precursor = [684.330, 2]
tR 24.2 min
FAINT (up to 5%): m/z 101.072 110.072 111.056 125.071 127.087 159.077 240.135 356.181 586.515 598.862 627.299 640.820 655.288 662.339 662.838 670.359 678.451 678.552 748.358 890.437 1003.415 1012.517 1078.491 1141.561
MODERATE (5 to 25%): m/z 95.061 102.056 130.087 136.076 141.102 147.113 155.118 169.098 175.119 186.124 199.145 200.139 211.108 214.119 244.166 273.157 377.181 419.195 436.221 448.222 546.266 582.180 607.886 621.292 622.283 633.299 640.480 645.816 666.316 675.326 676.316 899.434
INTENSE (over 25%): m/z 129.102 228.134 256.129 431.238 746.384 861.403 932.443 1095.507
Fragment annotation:
175.119  y1 +R
431.238  y4 +AAN
546.266  y5 +D
633.299  y6 +S
746.384  y7 +L
861.403  y8 +D
932.443  y9 +A
1095.507  y10 +Y
640.820  y11²⁺ +K[Carbamidomethyl]
273.157  b2 +SK[Carbamidomethyl]
436.221  b3 +Y
622.283  b5 +AD
1078.491  y10-NH3
256.129  b2-NH3
419.195  b3-NH3
675.326  p-H2O²⁺
136.076  imm. Y
Best candidate: SK[Carbamidomethyl]YADLSDAANR (moderate, 70%)
Measured neutral mass: 1366.645 Da

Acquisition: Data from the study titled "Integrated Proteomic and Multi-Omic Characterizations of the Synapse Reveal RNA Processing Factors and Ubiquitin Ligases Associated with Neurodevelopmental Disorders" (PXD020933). The study's record names Homo sapiens and Mus musculus. Experimental condition: strain: hiPSC-derived induced neurons; material: induced neurons; time: 3 weeks; extract: postsynaptic density fraction. The proteins had been digested by trypsin. Fragmentation was carried out by HCD, with Q Exactive as the instrument.